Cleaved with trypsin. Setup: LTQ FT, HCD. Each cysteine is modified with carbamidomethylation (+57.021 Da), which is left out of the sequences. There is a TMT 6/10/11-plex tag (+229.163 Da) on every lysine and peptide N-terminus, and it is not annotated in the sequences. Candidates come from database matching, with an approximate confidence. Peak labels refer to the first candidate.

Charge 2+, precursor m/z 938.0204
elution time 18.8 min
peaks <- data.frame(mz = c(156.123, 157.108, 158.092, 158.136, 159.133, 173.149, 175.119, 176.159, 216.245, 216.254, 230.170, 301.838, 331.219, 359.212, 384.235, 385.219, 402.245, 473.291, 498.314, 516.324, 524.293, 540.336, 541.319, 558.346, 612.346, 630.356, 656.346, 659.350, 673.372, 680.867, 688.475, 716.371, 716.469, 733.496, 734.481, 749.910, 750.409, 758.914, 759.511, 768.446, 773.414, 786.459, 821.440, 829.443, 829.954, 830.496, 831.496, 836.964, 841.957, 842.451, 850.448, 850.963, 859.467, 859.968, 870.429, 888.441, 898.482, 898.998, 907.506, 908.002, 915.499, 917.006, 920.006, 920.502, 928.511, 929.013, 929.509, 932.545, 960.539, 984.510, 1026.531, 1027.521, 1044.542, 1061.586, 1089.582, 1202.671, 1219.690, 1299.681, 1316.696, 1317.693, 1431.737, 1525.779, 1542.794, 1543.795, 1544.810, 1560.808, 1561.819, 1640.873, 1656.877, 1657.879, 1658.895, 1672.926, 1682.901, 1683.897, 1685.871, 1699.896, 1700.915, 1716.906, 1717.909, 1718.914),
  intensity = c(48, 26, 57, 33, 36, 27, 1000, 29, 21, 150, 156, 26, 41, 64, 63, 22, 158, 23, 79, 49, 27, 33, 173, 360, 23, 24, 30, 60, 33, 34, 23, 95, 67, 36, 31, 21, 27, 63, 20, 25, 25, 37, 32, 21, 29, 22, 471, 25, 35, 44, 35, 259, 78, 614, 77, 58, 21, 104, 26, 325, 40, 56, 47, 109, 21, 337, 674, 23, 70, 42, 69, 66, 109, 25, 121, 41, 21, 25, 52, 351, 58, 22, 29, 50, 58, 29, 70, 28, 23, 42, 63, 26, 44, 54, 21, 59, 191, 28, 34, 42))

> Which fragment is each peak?
ion	m/z
y1	175.119
y2	331.219
y4	558.346
y5	673.372
y6	786.459
y7	915.499
y8	1044.542
y10++	758.914
b1	359.212
b2	716.469
b3	831.496
b4	960.539
b5	1089.582
b6	1202.671
b7	1317.693
b7++	659.350
b8	1431.737
b8++	716.371
b9	1544.810
b10	1700.915
b10++	850.963
y1-H2O	157.108
y1-NH3	158.092
y4-H2O	540.336
y4-NH3	541.319
y5-NH3	656.346
y6-H2O	768.446
y6-NH3++	385.219
y8-H2O	1026.531
y8-NH3	1027.521
y10-H2O++	749.910
y10-NH3++	750.409
b7-H2O	1299.681
b10-H2O	1682.901
b10-NH3	1683.897
b10-H2O++	841.957
b10-NH3++	842.451
a2	688.475
a4	932.545
a5	1061.586
a10	1672.926
precursor-H2O++	929.013
precursor-NH3++	929.509
NIR internal	384.235
KD internal	473.291
intact tag	230.170

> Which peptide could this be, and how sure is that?
EKDEEIDNIRR
Estimated confidence: confident, 99%

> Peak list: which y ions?
y1, y2, y4, y5, y6, y7, y8 and y10.

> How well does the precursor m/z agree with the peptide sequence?
Theoretical m/z 938.0204; mass error 0.0 ppm.